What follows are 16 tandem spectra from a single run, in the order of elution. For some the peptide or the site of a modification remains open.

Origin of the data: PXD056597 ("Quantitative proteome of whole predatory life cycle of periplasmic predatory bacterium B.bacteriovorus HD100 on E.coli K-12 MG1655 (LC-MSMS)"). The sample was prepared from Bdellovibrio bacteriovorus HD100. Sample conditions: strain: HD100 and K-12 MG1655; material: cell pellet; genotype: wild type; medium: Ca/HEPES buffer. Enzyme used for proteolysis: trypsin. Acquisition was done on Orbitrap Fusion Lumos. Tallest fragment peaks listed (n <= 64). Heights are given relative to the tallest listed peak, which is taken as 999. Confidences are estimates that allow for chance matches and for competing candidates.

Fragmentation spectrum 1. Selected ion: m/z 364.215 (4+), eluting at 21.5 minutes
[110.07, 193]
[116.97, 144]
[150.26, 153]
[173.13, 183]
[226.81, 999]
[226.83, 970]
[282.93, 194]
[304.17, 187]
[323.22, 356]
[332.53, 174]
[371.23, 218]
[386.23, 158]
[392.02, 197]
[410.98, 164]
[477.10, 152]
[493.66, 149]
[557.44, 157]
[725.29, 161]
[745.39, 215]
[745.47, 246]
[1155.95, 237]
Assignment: no confident match

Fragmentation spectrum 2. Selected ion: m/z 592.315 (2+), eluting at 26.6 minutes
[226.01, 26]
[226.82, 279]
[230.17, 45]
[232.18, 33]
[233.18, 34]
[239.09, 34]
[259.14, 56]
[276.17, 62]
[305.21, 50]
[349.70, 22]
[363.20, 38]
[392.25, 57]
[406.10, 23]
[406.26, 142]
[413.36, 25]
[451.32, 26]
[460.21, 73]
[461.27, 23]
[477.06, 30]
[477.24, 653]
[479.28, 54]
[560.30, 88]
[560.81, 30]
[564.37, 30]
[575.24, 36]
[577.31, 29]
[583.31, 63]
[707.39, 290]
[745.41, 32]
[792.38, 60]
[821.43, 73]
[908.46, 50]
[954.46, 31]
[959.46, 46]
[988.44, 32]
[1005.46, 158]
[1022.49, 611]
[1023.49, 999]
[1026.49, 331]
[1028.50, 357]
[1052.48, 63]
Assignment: [+304.2071]-SSIDNSTR, probable
Theoretical neutral mass: 1182.6165 Da; Cleavages seen: 5 of 7; Residues the ladder does not order: I3-D4, T7-R8
Ion assignments: 259.14 = y2-17; 276.17 = y2; 305.21 = whole tag; 363.20 = y3; 392.25 = b1; 460.21 = y4-17; 461.27 = b2-18; 477.24 = y4; 479.28 = b2; 564.37 = a3; 575.24 = y5-17; 583.31 = precursor-18(2+); 707.39 = b4; 792.38 = y7; 821.43 = b5; 908.46 = b6

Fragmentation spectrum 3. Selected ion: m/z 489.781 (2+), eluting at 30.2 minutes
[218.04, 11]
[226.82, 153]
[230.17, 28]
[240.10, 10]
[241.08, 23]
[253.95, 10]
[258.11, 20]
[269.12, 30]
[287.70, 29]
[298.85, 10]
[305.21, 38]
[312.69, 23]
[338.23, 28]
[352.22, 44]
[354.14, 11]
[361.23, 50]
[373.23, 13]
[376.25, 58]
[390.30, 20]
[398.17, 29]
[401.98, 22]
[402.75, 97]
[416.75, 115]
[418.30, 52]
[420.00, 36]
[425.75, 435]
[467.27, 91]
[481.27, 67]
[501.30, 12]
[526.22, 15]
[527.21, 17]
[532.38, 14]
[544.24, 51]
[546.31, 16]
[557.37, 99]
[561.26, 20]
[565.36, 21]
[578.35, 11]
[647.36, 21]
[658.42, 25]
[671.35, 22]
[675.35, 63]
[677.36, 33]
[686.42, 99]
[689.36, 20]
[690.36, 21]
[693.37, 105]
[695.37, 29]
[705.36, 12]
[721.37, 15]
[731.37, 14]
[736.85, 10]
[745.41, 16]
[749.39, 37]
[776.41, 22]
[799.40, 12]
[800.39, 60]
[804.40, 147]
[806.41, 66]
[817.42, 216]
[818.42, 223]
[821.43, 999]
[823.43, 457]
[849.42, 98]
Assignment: no peptide assigned

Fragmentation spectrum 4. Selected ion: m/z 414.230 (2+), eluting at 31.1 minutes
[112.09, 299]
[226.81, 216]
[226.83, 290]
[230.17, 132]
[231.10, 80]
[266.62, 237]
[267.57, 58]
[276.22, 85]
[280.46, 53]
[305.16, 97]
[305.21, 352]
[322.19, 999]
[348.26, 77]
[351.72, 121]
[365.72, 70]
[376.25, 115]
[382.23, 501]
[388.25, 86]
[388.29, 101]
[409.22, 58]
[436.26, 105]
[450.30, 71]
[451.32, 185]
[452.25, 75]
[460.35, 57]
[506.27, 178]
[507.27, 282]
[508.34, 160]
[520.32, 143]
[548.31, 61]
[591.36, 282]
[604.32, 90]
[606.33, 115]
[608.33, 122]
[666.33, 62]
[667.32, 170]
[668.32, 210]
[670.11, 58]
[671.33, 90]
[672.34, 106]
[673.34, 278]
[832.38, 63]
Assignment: no peptide assigned

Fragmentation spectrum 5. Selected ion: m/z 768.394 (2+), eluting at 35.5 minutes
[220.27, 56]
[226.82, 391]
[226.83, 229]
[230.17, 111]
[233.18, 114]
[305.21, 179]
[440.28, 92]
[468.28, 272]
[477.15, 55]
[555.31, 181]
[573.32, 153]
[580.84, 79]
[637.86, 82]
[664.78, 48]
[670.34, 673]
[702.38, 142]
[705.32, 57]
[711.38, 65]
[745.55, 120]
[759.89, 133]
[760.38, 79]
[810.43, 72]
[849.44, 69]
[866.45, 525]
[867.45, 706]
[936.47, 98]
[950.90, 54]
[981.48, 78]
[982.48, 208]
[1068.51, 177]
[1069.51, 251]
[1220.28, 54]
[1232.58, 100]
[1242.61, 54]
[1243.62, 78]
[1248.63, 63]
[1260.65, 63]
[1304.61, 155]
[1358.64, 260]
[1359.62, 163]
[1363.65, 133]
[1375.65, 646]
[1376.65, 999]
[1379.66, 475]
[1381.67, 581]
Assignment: not identified

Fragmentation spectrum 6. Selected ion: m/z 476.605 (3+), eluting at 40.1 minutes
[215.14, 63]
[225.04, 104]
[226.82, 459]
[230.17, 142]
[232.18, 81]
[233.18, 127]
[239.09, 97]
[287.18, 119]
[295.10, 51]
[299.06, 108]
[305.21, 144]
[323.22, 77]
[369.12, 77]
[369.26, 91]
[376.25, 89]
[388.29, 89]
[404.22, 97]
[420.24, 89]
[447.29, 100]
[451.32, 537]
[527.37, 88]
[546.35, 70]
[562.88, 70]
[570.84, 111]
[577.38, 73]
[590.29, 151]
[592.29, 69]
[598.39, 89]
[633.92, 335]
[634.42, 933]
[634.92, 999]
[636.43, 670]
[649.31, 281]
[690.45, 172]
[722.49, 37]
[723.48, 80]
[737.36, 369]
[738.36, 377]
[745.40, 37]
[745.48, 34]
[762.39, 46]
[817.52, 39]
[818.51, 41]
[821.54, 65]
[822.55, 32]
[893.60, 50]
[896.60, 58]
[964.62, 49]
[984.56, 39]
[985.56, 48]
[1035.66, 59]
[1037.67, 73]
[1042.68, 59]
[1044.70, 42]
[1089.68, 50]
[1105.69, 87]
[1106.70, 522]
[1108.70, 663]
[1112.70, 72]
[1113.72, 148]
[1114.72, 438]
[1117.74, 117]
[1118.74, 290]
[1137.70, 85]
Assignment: no reliable match

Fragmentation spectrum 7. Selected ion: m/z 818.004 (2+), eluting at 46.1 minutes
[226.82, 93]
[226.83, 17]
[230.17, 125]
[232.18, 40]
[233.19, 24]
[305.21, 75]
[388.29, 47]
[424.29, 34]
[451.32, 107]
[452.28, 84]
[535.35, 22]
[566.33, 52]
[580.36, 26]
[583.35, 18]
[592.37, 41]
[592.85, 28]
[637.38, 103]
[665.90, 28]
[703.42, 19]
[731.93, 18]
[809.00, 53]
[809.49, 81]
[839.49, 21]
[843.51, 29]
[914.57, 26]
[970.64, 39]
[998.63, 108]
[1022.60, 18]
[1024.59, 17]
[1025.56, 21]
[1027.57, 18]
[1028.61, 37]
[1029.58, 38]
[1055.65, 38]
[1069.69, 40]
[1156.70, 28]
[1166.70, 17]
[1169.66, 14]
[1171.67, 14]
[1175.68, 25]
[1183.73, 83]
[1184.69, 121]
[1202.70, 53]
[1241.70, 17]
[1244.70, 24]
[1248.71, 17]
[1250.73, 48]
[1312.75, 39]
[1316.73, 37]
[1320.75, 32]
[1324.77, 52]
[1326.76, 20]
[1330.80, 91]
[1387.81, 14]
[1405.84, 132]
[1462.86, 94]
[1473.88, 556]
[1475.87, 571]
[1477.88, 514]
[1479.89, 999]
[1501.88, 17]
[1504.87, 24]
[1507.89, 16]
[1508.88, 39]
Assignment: no peptide assigned

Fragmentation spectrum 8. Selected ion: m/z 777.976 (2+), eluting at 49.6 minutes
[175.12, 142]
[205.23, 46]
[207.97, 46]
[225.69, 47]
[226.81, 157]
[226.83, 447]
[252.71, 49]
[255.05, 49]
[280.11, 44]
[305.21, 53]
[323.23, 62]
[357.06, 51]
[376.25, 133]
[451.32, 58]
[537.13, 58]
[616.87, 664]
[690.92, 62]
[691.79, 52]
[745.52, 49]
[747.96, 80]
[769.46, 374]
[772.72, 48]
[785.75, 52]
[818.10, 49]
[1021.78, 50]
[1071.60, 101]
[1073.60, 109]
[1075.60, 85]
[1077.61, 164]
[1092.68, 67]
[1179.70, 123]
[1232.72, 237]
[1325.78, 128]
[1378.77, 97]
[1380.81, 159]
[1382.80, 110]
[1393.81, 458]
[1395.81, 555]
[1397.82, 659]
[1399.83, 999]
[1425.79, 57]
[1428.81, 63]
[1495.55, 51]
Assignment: unknown

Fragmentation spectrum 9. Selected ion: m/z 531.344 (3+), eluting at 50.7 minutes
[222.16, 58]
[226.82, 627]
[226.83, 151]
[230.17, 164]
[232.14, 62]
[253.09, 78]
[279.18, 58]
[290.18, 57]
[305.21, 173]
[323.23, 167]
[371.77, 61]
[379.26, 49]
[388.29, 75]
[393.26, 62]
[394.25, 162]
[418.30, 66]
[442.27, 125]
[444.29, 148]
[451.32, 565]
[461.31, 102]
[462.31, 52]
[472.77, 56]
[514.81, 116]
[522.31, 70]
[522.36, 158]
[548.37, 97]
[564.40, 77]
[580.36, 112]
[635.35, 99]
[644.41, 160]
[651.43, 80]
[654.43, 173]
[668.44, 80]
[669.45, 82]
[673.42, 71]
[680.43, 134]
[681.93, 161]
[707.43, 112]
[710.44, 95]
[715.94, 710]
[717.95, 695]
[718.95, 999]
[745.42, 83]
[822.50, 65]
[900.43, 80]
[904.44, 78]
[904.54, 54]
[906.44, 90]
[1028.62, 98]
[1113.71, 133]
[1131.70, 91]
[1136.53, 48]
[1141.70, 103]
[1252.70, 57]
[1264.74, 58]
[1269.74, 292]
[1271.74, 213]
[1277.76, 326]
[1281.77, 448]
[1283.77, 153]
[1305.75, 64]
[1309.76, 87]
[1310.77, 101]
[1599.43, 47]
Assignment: [+304.2071]-RPLVNGSLK[+304.2071], uncertain
Ion assignments: 305.21 = whole tag; 451.32 = y1; 461.31 = b1; 514.81 = b7(2+); 564.40 = y2; 651.43 = y3; 654.43 = b3-17; 822.50 = y5; 904.54 = y6-17; 1028.62 = b7; 1131.70 = y8; 1141.70 = b8

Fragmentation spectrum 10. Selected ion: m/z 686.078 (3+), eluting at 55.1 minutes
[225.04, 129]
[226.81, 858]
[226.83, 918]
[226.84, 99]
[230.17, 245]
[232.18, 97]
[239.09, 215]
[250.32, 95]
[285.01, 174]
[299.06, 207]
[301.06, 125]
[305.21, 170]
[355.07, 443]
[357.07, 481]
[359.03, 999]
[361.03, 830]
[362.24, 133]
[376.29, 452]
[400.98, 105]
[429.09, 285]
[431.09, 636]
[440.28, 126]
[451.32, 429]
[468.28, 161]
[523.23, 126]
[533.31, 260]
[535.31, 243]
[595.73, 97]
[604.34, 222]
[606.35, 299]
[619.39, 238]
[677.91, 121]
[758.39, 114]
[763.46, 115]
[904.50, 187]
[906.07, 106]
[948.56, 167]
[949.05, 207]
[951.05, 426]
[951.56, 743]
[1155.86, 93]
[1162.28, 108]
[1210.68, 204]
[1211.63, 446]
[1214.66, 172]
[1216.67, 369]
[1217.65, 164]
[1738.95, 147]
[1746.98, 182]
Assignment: unidentified

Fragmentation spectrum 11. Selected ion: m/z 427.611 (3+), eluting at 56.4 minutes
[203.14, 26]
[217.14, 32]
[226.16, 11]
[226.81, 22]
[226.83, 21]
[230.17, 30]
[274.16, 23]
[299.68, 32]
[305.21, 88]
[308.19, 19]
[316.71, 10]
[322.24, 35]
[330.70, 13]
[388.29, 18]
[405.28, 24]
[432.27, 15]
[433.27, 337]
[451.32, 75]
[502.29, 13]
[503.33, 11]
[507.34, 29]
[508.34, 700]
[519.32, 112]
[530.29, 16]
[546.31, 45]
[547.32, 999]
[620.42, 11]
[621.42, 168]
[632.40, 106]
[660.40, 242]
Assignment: no reliable match

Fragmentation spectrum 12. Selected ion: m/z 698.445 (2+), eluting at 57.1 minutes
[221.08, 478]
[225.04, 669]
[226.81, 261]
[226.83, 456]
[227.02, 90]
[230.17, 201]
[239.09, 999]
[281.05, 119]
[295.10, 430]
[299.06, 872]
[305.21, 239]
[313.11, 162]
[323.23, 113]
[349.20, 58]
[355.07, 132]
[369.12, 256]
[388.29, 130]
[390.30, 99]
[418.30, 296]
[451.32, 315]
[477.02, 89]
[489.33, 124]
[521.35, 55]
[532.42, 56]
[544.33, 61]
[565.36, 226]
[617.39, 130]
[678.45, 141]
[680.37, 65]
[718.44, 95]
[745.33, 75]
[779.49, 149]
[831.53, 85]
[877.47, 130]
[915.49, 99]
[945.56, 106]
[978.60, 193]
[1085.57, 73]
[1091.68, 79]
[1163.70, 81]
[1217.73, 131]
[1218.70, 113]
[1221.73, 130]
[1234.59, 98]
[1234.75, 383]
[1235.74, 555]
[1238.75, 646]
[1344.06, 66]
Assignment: [+304.2071]-LAQTLNK[+304.2071], probable
Theoretical neutral mass: 1394.8742 Da; Cleavages seen: 6 of 6; Residues the ladder does not order: none
Ion assignments: 305.21 = whole tag; 390.30 = a1; 418.30 = b1; 451.32 = y1; 489.33 = b2; 565.36 = y2; 617.39 = b3; 678.45 = y3; 718.44 = b4; 779.49 = y4; 831.53 = b5; 945.56 = b6; 978.60 = y6

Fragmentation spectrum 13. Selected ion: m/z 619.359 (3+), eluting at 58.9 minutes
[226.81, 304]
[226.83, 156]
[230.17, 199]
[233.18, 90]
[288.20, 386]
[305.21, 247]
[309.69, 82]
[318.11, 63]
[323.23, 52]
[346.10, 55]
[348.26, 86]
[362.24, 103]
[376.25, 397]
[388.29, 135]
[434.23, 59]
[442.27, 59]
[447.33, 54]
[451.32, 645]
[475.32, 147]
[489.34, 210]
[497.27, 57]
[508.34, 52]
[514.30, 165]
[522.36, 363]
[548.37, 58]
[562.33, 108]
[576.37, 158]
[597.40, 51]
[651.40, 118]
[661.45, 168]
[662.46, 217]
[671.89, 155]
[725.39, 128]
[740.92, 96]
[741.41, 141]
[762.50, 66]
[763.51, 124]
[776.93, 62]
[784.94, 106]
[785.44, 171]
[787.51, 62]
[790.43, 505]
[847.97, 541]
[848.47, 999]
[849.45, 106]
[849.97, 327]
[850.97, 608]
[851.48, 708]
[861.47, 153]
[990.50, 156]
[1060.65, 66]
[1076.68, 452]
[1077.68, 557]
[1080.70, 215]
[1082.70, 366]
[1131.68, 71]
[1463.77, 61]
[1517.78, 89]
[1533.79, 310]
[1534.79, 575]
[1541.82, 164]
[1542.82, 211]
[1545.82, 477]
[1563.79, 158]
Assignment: [+304.2071]-AWYAK[+304.2071]NPELR, favoured
Ion assignments: 288.20 = y2; 305.21 = whole tag; 348.26 = a1; 376.25 = b1; 497.27 = y4-17; 514.30 = y4; 562.33 = b2; 671.89 = b6(2+); 725.39 = b3; 740.92 = y9(2+); 741.41 = y9(2+) M+1; 784.94 = b8(2+); 785.44 = b8(2+) M+1; 1060.65 = y6; 1131.68 = y7

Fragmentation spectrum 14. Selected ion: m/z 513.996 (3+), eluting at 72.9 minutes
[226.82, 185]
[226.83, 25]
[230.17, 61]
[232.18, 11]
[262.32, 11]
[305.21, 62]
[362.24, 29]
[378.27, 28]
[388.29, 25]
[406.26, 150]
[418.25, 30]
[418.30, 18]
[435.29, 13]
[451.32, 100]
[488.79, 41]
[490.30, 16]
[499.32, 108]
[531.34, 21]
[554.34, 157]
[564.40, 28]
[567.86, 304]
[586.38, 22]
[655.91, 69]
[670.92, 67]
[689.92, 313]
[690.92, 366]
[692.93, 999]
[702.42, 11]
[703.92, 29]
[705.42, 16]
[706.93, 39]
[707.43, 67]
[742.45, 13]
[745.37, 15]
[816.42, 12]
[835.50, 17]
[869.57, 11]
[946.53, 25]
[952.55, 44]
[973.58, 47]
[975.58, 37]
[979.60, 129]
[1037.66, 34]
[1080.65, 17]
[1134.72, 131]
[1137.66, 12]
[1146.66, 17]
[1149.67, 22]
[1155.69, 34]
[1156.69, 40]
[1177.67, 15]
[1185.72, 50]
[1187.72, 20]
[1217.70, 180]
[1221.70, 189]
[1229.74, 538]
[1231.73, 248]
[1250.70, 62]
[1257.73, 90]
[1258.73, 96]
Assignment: not identified

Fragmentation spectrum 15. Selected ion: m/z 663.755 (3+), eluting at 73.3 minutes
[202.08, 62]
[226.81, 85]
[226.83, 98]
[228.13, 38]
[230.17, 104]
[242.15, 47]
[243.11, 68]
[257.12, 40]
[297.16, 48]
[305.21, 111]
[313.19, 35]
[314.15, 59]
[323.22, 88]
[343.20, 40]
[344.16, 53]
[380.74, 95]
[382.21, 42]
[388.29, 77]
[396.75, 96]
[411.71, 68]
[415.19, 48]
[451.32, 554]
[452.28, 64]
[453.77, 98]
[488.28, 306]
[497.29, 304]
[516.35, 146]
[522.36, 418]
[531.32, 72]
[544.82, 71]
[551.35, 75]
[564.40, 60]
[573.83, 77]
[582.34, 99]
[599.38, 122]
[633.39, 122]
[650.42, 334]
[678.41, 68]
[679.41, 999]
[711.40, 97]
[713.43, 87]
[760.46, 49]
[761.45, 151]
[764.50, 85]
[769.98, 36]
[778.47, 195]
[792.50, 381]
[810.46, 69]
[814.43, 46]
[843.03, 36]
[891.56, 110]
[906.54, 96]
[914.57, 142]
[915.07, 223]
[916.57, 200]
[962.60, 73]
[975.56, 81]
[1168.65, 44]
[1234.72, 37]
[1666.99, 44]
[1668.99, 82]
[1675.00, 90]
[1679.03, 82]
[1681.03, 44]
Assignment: [+304.2071]-FVVK[+304.2071]DVEIK[+304.2071], uncertain
Ion assignments: 305.21 = whole tag; 451.32 = y1; 452.28 = b1; 551.35 = b2; 564.40 = y2; 599.38 = b5(2+); 650.42 = b3; 713.43 = b7(2+); 769.98 = b8(2+)

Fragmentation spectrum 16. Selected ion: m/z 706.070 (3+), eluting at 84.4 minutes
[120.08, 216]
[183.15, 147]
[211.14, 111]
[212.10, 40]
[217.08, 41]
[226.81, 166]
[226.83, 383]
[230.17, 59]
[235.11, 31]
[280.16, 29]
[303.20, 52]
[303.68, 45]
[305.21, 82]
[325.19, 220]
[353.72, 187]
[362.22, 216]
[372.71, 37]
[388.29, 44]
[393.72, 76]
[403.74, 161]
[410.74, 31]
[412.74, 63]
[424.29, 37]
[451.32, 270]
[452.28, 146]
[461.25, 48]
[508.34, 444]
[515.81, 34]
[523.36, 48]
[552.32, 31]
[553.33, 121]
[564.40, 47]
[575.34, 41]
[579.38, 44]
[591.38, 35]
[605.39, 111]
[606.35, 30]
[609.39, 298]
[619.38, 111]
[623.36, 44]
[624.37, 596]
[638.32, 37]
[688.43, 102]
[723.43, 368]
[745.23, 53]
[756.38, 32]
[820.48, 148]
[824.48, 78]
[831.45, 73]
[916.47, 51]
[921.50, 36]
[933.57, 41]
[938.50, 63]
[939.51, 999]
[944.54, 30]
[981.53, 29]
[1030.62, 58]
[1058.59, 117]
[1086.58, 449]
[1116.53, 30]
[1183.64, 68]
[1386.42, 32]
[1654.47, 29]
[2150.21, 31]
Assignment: none found